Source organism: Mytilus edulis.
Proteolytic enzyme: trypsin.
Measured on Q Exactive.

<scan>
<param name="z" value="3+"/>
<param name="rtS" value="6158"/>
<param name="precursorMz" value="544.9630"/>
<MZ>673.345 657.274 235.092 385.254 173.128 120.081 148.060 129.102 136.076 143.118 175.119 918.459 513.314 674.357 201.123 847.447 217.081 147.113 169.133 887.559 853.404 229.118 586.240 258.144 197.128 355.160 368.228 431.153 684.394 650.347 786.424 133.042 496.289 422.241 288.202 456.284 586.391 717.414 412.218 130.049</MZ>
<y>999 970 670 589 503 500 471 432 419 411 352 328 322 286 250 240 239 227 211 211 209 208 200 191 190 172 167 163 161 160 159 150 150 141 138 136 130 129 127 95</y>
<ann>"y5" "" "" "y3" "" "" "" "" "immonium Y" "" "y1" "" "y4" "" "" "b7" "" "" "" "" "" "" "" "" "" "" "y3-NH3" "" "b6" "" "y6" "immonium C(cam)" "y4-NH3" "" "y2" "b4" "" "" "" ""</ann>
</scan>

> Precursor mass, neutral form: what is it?
1631.867 Da, the result of (m/z minus 1.00728) times 3.

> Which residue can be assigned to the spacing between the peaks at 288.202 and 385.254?
Here the gap is 97.052, a match for proline (P) with its residue mass of 97.053.

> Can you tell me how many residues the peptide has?
13 residues in total.

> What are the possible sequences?
1. VDKIIDYLC[+57.0215]QPLR	0.99

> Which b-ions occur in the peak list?
b4, b6 and b7.

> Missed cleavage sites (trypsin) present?
Cleavage did not occur after K3; the total is 1.

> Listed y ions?
y1, y2, y3, y4, y5 and y6.